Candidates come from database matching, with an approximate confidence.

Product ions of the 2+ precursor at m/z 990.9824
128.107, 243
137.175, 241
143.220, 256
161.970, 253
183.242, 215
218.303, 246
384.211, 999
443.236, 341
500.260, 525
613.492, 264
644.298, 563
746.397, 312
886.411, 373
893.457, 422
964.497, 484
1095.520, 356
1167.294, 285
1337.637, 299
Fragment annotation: y4 = 443.236, y5 = 500.260, y7 = 746.397, y8 = 893.457, y9 = 964.497, y10 = 1095.520, b3 = 384.211, b5 = 644.298, b7 = 886.411, a1 = 128.107
Proposed peptides: {"[Acetyl]-LLDMELEMAFFVGPGNR": "fairly high"}
Mods: acetylation on the N-terminus
Formula: C89H137N21O26S2
Theoretical neutral mass: 1979.9485 Da
Explained intensity: 69%
Bonds covered: 8 of 16
Organism: Homo sapiens
Observed mass: 1979.950 Da
Order not shown by the fragments: L1-D3, M4-E5, L6-E7, F11-V12, P14-R17

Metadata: Sample origin: Homo sapiens. Conditions of this sample: run type: fraction series; material: kidney cortex biopsy, pooled; fraction: gel slice 15. Digestion of the proteins employed trypsin. The mass spectrometer used for acquisition was Q Exactive HF.